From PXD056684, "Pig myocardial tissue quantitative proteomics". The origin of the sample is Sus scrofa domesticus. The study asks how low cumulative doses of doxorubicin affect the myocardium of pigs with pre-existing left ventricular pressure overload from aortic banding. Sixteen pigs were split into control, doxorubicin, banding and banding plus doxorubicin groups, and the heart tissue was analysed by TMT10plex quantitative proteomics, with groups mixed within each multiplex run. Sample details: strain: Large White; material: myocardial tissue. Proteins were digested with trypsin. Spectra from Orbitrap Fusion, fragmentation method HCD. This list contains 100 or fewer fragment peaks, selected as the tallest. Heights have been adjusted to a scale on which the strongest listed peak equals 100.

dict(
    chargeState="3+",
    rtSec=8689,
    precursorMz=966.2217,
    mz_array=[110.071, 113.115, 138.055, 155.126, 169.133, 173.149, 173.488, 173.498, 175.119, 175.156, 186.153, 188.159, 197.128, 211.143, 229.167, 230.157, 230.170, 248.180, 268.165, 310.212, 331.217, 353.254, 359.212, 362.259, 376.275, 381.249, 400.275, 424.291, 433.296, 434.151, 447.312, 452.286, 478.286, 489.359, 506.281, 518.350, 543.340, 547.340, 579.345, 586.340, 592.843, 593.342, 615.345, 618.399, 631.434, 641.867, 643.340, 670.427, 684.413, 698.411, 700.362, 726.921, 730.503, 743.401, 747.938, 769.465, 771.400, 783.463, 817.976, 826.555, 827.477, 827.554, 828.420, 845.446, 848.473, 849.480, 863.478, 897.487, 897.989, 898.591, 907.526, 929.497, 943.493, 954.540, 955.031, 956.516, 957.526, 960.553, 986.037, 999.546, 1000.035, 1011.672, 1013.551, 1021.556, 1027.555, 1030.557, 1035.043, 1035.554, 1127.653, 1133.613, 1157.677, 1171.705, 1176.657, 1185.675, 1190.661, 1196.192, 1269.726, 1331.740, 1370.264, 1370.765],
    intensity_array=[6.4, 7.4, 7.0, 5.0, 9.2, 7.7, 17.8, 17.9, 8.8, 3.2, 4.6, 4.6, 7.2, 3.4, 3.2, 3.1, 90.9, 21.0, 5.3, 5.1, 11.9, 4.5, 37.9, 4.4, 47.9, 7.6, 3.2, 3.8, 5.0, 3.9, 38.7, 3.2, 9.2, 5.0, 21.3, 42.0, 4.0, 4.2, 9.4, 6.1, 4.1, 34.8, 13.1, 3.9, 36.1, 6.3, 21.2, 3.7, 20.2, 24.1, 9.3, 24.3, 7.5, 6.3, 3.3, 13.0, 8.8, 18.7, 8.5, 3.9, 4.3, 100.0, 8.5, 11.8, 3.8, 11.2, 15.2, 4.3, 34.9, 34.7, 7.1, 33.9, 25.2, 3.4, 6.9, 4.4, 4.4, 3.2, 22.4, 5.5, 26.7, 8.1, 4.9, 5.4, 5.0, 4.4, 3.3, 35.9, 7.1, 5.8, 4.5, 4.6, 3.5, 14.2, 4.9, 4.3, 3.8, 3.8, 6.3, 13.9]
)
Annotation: {"H immonium": 110.071, "internal-PV-CO": 169.133, "internal-PV": 197.128, "internal-PI": 211.143, "intact tag": 230.170, "internal-PIG": 268.165, "internal-PVL": 310.212, "a1": 331.217, "b1": 359.212, "y1": 376.275, "internal-PIGL": 381.249, "internal-LC[Carbamidomethyl]C[Carbamidomethyl]": 434.151, "y2": 447.312, "internal-PVLAA": 452.286, "a2": 478.286, "b2": 506.281, "y3": 518.350, "b7++": 593.342, "a3": 615.345, "y4": 631.434, "b8++": 641.867, "b3": 643.340, "b9++": 698.411, "b4": 700.362, "b10++": 726.921, "y5": 730.503, "a5": 743.401, "b5": 771.400, "b11++": 783.463, "y6": 827.554, "b6": 828.420, "b12++": 863.478, "y7": 898.591, "b13++": 943.493, "parent-NH3+++": 960.553, "b14++": 1000.035, "y8": 1011.672, "b15++": 1035.554, "y18++": 1127.653, "b17++": 1133.613, "a7": 1157.677, "y9": 1171.705, "b7": 1185.675, "y19++": 1196.192, "y20++": 1269.726, "y10": 1331.740}
Match: [TMT6plex]-EFHGAGK[TMT6plex]PIGLC[Carbamidomethyl]C[Carbamidomethyl]IAPVLAAK[TMT6plex]
ID confidence: confident
Elemental formula: C123[13C]12H221N30[15N]3O32S2 | Theoretical neutral mass: 2895.6435 Da | Precursor mass error: -0.1 ppm | Intensity explained: 67% | Backbone bonds with an ion: 20 of 20 | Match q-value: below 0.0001 | Precursor neutral mass: 2895.643 Da | Order not fixed by the main ion series: none